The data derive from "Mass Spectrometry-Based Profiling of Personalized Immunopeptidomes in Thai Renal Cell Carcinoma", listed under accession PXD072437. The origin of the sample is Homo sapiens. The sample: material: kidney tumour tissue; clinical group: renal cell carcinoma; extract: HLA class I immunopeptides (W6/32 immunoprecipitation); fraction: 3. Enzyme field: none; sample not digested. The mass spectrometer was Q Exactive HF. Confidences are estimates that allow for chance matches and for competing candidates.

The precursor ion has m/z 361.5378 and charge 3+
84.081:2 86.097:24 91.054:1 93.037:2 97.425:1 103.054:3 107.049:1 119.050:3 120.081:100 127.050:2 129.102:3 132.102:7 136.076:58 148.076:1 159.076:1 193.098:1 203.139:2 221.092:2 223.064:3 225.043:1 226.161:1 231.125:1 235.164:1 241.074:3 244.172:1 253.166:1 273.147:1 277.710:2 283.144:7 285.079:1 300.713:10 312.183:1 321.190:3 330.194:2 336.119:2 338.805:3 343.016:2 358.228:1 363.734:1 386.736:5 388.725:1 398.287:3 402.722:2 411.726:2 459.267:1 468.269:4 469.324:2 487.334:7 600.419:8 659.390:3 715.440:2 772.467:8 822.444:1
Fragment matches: [(132.102, "y1"), (203.139, "y2"), (487.334, "y4"), (244.172, "y4^2"), (600.419, "y5"), (300.713, "y5^2"), (715.440, "y6"), (358.228, "y6^2"), (772.467, "y7"), (386.736, "y7^2"), (468.269, "y8^2"), (469.324, "y4-18"), (459.267, "y8-18^2"), (283.144, "a2"), (193.098, "internal YG-28"), (221.092, "internal YG"), (336.119, "internal YGD"), (398.287, "internal LRK"), (84.081, "imm. K-17"), (86.097, "imm. L/I"), (120.081, "imm. F"), (136.076, "imm. Y")]
Match: FYGDLRKAL
Match confidence: 0.99
Next best: n/a
Mods: none | Calculated monoisotopic mass: 1081.5920 Da | Precursor mass error: -0.4 ppm | Backbone bonds with an ion: 7 of 8 | Organism: Homo sapiens